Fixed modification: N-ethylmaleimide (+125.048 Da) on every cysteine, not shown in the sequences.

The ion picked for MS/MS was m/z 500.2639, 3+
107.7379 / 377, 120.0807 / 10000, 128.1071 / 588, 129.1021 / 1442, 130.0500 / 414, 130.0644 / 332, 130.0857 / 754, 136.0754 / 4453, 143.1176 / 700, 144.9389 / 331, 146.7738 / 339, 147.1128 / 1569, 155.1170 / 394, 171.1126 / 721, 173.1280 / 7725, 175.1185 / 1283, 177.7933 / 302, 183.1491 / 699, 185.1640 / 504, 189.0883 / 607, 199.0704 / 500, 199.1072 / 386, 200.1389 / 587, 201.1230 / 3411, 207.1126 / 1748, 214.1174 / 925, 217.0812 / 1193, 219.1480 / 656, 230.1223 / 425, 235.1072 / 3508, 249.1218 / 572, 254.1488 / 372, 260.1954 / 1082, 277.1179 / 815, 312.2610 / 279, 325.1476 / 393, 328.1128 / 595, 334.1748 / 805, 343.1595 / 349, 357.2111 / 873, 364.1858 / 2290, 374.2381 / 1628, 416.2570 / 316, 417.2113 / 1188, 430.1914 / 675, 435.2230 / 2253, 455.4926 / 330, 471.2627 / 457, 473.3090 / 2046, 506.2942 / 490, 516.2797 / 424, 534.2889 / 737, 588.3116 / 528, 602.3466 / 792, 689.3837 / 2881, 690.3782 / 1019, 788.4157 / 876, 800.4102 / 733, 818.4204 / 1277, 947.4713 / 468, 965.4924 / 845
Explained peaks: 120.08 = Imm-F | 129.10 = y1-H2O+ | 130.09 = y1-NH3+ | 136.08 = Imm-Y | 143.12 = int(AV-CO) | 147.11 = y1+ | 171.11 = int(AV) | 173.13 = a2+ | 189.09 = int(ES-CO) | 199.07 = int(ES-H2O) | 201.12 = b2+ | 207.11 = int(YA-CO) | 214.12 = int(VN) | 217.08 = int(ES) | 235.11 = int(YA) | 249.12 = int(FE-CO) | 260.20 = y2+ | 277.12 = int(FE) | 325.15 = int(EVN-H2O) | 334.17 = int(YAV) | 343.16 = int(EVN) | 357.21 = y3-NH3+ | 364.19 = b3+ | 374.24 = y3+ | 417.21 = b4-H2O+ | 430.19 = int(SEVN) | 435.22 = b4+ | 473.31 = y4+ | 506.29 = a5+ | 516.28 = b5-H2O+ | 534.29 = b5+ | 602.35 = y5+ | 689.38 = y6+ | 800.41 = y7-H2O+ | 818.42 = y7+ | 947.47 = y8-H2O+ | 965.49 = y8+
Possible identities:
1. SIYAVFESEVNLK, probability 99%
Formula: C69H107N15O22 | Backbone bonds with an ion: 11 of 12 | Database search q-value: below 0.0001 | Order taken from the database: S1-I2

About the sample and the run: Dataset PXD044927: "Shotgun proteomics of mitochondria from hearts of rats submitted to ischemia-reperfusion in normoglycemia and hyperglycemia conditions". Biological source: Rattus norvegicus. Experimental condition: material: cardiac mitochondria; treatment: ex vivo ischemia-reperfusion; medium: hyperglycemic Krebs-Henseleit buffer. Proteolysis: trypsin. Note that the instrument was Q Exactive HF.